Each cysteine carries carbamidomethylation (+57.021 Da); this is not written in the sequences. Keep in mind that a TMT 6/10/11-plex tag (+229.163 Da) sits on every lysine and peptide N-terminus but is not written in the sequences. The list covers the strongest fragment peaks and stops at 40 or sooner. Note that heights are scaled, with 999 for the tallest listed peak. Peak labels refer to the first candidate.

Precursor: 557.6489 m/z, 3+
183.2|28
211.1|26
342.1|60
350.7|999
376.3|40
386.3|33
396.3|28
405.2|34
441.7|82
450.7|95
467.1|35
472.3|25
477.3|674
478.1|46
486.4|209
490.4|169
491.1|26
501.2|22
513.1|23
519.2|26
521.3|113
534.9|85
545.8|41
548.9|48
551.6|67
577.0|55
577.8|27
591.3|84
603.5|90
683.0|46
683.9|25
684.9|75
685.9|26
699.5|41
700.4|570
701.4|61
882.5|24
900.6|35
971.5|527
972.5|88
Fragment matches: {"y4^2": 350.7, "b6-18^2": 477.3, "y4": 700.4, "b6": 971.5, "b6^2": 486.4, "y2": 490.4, "b5^2": 450.7, "y3": 603.5, "b6 13C": 972.5, "b7^2": 534.9, "b8^2": 591.3, "b5-18^2": 441.7, "y4 13C": 701.4, "y1": 376.3, "b5": 900.6, "y5^2": 386.3, "y2-18": 472.3, "b5-18": 882.5}
Top candidate: YVFCTAPINK
Reliability: 0.99
Alternatives: none
PTMs: only the fixed ones | Elemental formula: C72[13C]8H125N15[15N]2O19S | Calculated monoisotopic mass: 1669.9267 Da | Share of listed intensity explained: 81% | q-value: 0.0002 | Protein's organism: Homo sapiens | Neutral mass: 1669.925 Da

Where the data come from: Biological source: Homo sapiens. Conditions of this sample: fraction: 2. Digestion of the proteins employed trypsin. Acquisition details: instrument Orbitrap Fusion Lumos, fragmentation CID. Fragment m/z values are accurate only to about 0.5.